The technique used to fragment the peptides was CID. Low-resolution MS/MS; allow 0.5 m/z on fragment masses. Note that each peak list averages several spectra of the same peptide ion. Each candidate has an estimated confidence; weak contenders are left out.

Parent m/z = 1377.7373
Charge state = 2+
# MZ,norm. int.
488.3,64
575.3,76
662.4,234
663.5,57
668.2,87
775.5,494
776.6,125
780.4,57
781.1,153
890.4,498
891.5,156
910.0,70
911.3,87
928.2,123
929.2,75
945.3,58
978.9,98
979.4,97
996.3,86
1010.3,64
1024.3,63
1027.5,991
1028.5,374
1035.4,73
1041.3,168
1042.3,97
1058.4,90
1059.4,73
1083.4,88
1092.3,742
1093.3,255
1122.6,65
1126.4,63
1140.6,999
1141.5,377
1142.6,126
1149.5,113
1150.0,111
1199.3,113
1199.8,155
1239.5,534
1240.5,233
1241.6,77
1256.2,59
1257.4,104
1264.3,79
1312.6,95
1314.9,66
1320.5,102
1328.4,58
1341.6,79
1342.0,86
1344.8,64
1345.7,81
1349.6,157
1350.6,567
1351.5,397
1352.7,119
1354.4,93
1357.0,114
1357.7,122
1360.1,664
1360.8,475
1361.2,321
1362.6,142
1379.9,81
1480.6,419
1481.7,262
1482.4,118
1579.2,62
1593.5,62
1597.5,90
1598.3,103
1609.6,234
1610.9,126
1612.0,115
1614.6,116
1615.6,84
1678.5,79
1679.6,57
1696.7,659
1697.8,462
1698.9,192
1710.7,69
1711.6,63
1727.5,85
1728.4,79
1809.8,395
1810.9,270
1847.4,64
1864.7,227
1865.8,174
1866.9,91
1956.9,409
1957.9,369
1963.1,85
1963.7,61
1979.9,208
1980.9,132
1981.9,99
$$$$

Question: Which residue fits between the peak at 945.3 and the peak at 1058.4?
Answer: Peak-to-peak difference 113.1; matches leucine or isoleucine (L/I), residue mass 113.1.

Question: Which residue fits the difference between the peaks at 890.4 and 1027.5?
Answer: With a residue mass of 137.1, histidine (H) matches the gap of 137.1.

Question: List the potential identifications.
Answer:
1) NNEVDLLFLSELQVLHDISSLLSR (0.99)

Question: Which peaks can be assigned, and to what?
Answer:
y10: 1140.6
y9: 1027.5
y19(2+): 1092.3
y15: 1696.7
y11: 1239.5
y8: 890.4
y7: 775.5
y15+i: 1697.8
y13: 1480.6
y17: 1956.9
y16: 1809.8
y10+i: 1141.5
y9+i: 1028.5
y17+i: 1957.9
y16+i: 1810.9
y13+i: 1481.7
y14: 1609.6
y6: 662.4
y11+i: 1240.5
b16: 1864.7
b17: 1979.9
b16+i: 1865.8
b9-17: 1041.3
y12-18: 1349.6
y8+i: 891.5
b7-17: 781.1
b17+i: 1980.9
y7+i: 776.6
b8-17: 928.2
b14: 1614.6
y20(2+): 1149.5
y21(2+): 1199.3
b11-17: 1257.4
y23(2+): 1320.5
y17(2+): 978.9
b9-17+i: 1042.3
b9: 1058.4
b6-17: 668.2
b14+i: 1615.6
y5: 575.3
b8-17+i: 929.2
y18(2+): 1035.4
b9+i: 1059.4
b15-17: 1710.7
y10-18: 1122.6
y4: 488.3
y9-17: 1010.3
b15-17+i: 1711.6
b8: 945.3
b7-18: 780.4
y6+i: 663.5

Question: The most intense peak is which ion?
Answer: The peak at m/z 1140.6 is y10: the last 10 residues (LHDISSLLSR), charge 1+.

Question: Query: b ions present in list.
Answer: b8, b9, b14, b16 and b17.

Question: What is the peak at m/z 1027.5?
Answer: The ion y9 accounts for m/z 1027.5: the last 9 residues (HDISSLLSR), charge 1+.